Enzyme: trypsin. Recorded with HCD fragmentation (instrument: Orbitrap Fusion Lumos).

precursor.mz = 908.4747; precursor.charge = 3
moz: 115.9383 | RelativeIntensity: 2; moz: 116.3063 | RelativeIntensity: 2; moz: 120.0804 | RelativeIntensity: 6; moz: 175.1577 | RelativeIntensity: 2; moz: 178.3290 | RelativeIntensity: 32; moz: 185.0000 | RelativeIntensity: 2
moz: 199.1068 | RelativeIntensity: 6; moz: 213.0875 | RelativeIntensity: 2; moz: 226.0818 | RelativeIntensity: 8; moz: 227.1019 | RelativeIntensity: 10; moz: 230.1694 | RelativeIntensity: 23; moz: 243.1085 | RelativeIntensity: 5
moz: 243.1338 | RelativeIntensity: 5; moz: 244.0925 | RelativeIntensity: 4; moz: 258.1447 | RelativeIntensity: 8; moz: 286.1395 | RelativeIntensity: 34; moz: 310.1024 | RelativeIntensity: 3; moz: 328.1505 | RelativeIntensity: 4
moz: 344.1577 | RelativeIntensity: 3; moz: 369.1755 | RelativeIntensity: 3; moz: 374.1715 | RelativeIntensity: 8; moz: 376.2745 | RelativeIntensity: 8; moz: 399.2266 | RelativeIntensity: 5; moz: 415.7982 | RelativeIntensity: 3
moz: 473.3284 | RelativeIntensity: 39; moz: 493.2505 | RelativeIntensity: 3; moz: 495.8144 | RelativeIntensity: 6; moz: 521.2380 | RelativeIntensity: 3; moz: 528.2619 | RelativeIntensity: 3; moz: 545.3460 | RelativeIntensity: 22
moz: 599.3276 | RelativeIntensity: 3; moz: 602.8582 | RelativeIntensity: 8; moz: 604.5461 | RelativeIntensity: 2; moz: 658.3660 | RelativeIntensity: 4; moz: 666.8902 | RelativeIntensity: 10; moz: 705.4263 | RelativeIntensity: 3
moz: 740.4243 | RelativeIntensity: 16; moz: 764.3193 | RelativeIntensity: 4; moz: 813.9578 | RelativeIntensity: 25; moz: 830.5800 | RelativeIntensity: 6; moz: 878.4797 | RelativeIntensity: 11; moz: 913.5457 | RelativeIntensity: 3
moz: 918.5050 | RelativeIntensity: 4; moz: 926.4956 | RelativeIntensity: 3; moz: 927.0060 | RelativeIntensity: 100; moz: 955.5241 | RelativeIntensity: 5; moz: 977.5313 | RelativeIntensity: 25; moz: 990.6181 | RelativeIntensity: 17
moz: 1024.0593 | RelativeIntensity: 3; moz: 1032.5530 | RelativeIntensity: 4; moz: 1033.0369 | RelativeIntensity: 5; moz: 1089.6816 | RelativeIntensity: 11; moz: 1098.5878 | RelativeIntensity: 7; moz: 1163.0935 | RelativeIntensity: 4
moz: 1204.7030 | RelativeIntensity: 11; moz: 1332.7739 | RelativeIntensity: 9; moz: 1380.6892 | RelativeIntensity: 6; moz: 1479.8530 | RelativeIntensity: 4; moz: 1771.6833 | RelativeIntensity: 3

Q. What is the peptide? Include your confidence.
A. DGLLENQTPEFFQDVC(cam)K(tmt)PK(tmt) (prob. 99%)

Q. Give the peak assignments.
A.
y1 376.2745
y2 473.3284
y3 830.5800
y3^2+ 415.7982
y4 990.6181
y4^2+ 495.8144
y5 1089.6816
y5^2+ 545.3460
y6 1204.7030
y6^2+ 602.8582
y7 1332.7739
y7^2+ 666.8902
y8 1479.8530
y8^2+ 740.4243
y9^2+ 813.9578
y10^2+ 878.4797
y11^2+ 927.0060
y12^2+ 977.5313
y14^2+ 1098.5878
y15^2+ 1163.0935
b3 286.1395
b4 399.2266
b5 528.2619
y7-17^2+ 658.3660
y11-17^2+ 918.5050
y13-18^2+ 1032.5530
y13-17^2+ 1033.0369
a3 258.1447
internal-TP 199.1068
internal-EN-18 226.0818
internal-PE 227.1019
internal-NQ 243.1085
internal-LE 243.1338
internal-EN 244.0925
internal-TPE 328.1505
internal-NQT 344.1577
internal-PEF 374.1715
internal-PEFF 521.2380
imm(F) 120.0804
tag ion 230.1694

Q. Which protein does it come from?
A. Fatty acid synthase (FASN, P49327), residues 1977 to 1995.

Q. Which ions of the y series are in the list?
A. y1, y2, y3, y4, y5, y6, y7, y8, y9, y10, y11, y12, y14 and y15.

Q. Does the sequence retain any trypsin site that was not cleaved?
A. There are none.